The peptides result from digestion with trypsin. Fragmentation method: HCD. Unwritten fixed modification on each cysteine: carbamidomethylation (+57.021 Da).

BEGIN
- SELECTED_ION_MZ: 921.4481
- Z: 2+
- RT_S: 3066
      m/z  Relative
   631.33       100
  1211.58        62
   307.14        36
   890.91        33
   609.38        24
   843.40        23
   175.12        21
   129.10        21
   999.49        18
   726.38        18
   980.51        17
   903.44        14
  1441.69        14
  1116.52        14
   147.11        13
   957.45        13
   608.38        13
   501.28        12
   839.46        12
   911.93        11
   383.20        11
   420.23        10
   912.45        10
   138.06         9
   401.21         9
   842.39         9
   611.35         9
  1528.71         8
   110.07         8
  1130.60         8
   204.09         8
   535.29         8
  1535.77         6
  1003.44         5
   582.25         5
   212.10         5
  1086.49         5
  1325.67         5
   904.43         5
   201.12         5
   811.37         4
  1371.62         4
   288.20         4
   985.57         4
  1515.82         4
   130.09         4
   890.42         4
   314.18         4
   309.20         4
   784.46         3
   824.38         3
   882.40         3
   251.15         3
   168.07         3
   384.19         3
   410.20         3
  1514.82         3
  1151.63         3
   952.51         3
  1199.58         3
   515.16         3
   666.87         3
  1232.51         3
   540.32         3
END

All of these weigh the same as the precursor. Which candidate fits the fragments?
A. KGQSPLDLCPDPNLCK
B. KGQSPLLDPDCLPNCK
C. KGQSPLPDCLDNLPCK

A, KGQSPLDLCPDPNLCK. Matching the b and y ions to the spectrum gives 17 for A, 13 for B and 10 for C.

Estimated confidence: secure
Interpreted peaks: y1-H2O+ at 129.10, y1-NH3+ at 130.09, y1+ at 147.11, int PN at 212.10, y2+ at 307.14, b3+ at 314.18, b4-H2O+ at 383.20, b4-NH3+ at 384.19, b4+ at 401.21, y3+ at 420.23, b6+ at 611.35, y5+ at 631.33, b7+ at 726.38, b8+ at 839.46, y7+ at 843.40, prec-H2O++ at 912.45, b9+ at 999.49, y8+ at 1003.44, y9+ at 1116.52, b11+ at 1211.58, y12+ at 1441.69, y13+ at 1528.71, b14+ at 1535.77